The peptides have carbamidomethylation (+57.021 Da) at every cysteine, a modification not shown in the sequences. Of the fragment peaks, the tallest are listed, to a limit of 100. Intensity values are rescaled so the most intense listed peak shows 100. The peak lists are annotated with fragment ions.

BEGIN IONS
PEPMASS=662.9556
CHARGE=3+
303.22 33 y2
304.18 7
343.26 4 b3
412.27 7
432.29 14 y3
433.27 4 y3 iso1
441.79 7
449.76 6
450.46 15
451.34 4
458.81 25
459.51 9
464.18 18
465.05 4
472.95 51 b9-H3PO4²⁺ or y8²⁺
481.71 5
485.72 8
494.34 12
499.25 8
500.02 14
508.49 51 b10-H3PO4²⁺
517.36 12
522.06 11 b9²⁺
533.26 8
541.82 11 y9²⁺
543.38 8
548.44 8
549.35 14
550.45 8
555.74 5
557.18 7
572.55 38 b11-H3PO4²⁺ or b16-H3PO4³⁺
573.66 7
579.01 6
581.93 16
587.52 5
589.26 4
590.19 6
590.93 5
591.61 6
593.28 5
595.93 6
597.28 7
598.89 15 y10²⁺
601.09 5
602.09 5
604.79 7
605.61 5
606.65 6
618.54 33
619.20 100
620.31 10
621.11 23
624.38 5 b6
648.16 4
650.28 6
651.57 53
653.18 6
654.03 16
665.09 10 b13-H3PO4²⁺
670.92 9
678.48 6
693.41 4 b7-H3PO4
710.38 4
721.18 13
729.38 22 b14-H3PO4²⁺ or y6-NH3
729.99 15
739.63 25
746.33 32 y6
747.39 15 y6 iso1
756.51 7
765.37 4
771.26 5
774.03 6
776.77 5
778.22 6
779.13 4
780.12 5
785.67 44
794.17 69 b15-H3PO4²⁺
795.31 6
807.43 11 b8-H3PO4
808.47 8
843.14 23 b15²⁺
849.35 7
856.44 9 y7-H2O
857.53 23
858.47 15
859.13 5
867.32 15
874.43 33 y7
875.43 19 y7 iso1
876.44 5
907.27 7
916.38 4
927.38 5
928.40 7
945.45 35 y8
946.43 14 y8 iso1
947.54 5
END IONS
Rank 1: RSVSHGS(ph)NHAQNAEEQR
Confidence in the match: tentative, 40%
Runners-up: RSVS(ph)HGSNHAQNAEEQR [tentative, 40%]; RS(ph)VSHGSNHAQNAEEQR [speculative, 15%]
The fragments leave the site open.
Species: Mus musculus
Precursor neutral mass: 1985.845 Da

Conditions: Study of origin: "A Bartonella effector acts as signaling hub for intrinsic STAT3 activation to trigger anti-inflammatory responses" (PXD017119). Derived from Mus musculus. Conditions of this sample: strain: JAWS II; extract: TiO2 phosphopeptide enrichment. Which instrument? LTQ Orbitrap Elite. Low-resolution MS/MS; allow 0.5 m/z on fragment masses.